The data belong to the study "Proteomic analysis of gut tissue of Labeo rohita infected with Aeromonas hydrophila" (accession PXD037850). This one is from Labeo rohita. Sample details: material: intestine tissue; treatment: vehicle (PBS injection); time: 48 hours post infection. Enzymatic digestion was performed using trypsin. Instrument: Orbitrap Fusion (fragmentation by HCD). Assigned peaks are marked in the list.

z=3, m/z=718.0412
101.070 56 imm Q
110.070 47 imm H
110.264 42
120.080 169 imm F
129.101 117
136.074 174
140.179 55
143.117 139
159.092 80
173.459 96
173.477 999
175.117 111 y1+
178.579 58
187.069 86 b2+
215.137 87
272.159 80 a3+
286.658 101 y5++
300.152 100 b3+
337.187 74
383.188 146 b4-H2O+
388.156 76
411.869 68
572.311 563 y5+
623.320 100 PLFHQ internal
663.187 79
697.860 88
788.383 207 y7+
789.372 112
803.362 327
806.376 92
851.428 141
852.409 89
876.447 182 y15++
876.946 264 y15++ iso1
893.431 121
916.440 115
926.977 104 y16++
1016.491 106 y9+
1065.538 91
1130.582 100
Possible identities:
1. EGLTPLFHQLDITDPNSVR (90%)
Chemical formula: C95H150N26O31
Theoretical neutral mass: 2151.0960 Da
Error: +2.7 ppm
Explained intensity: 41%
Bond coverage: 7 of 18
Measured neutral mass: 2151.102 Da